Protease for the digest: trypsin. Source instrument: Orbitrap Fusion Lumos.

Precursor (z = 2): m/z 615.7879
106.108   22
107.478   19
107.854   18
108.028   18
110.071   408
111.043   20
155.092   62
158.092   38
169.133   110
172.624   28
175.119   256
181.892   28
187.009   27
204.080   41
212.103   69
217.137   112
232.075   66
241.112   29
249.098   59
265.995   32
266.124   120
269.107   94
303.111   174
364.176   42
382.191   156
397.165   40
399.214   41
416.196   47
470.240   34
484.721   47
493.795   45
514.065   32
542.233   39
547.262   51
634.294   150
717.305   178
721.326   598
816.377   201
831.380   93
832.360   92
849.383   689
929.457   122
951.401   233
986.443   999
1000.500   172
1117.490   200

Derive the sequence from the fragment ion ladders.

Precursor m/z 615.7879, charge 2+, neutral mass 1229.561 Da.

From the C-terminus, the y series, with water plus one proton (19.018) as its origin:
y1 175.119: +156.101 = R
y(n) 547.262: +372.143 = a gap consistent with W + W
y(n) 634.294: +87.032 = S
y(n) 721.326: +87.032 = S
y(n) 849.383: +128.057 = Q
y(n) 986.443: +137.060 = H
y(n) 1117.490: +131.047 = M
What remains between the final y ion and the whole peptide (MH+)? 113.08 = L/I

What the steps support is LMHQSS[gap 372.143]R; they leave the rest open. Each L may be isoleucine.

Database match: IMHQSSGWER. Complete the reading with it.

372.143: GWE, 372.143 by calculation
Total: 1229.561 Da calculated, 1229.561 Da from the precursor.

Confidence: almost certain, 99%
Fragment ions: 110.071 = immonium H, 158.092 = y1-NH3, 175.119 = y1, 217.137 = a2, 241.112 = internal-MH-CO, 266.124 = internal-HQ, 269.107 = internal-MH, 364.176 = b3-H2O, 382.191 = b3, 397.165 = internal-MHQ, 484.721 = y8-H2O(2+), 547.262 = y4, 634.294 = y5, 721.326 = y6, 831.380 = y7-H2O, 832.360 = y7-NH3, 849.383 = y7, 986.443 = y8, 1117.490 = y9